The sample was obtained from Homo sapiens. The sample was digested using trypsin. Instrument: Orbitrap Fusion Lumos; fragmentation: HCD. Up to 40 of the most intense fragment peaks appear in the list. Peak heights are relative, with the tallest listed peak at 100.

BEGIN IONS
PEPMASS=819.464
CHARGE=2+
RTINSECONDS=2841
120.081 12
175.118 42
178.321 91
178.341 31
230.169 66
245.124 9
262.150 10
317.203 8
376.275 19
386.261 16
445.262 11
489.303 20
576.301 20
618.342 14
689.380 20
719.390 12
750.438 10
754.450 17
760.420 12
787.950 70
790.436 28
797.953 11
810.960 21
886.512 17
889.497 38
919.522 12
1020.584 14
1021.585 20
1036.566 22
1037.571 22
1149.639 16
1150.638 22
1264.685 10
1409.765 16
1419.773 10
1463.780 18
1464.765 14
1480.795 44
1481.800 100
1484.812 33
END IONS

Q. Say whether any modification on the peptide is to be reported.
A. Yes, namely a TMT 6/10/11-plex tag on K2.

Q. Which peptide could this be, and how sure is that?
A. MK[+229.1629]ETAVFINISR [99%]

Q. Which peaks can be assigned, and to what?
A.
- imm F, 120.081
- y1+, 175.118
- intact tag, 230.169
- y2-NH3+, 245.124
- y2+, 262.150
- b6++, 445.262
- b2+, 489.303
- b3+, 618.342
- b4+, 719.390
- b5+, 790.436
- precursor-NH3++, 810.960
- b6+, 889.497
- y8+, 919.522
- y9+, 1020.584
- b7+, 1036.566
- b7+ isotope, 1037.571
- b8+, 1149.639
- b8+ isotope, 1150.638

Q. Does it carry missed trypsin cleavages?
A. The missed-cleavage count is 1, with no cut after K2.

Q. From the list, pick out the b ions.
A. b2, b3, b4, b5, b6, b7 and b8.

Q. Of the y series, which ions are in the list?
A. y1, y2, y8 and y9.

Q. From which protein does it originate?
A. Glyoxylate reductase/hydroxypyruvate reductase (GRHPR, Q9UBQ7), residues 234 to 245.